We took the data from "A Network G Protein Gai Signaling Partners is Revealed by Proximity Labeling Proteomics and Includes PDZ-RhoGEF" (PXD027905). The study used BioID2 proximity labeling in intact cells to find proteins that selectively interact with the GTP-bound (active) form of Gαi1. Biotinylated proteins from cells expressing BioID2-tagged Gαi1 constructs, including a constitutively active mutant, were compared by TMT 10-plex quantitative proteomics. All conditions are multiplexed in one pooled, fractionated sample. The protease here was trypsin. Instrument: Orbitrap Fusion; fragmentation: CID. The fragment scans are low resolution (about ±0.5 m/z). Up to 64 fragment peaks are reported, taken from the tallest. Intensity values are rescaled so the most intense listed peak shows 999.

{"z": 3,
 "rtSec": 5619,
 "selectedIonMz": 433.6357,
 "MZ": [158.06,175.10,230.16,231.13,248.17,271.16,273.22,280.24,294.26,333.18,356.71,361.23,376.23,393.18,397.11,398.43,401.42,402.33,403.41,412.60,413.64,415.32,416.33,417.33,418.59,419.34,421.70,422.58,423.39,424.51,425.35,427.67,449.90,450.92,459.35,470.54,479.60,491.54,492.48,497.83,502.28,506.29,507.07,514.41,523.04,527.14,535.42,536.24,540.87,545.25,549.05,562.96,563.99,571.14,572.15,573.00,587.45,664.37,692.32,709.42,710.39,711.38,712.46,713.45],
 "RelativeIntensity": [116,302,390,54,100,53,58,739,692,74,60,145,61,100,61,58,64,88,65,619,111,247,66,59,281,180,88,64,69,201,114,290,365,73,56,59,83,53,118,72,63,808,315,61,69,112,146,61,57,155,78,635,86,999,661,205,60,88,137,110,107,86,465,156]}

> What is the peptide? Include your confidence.
[TMT6plex]-K[TMT6plex]PTLILR
P(correct): 95%

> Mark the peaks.
y1-NH3 (158.06) | y1 (175.10) | y2-NH3 (271.16) | b1 2+ (294.26) | y6 2+ (356.71) | b3 2+ (393.18) | y3 (401.42) | precursor-H2O 3+ (427.67) | b4 2+ (449.90) | b5 2+ (506.29) | y4 (514.41) | b6 2+ (562.96) | b1 (587.45) | y6 (712.46) | y6 13C (713.45)

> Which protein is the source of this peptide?
FH1/FH2 domain-containing protein 1 (FHOD1, Q9Y613), residues 107 to 113.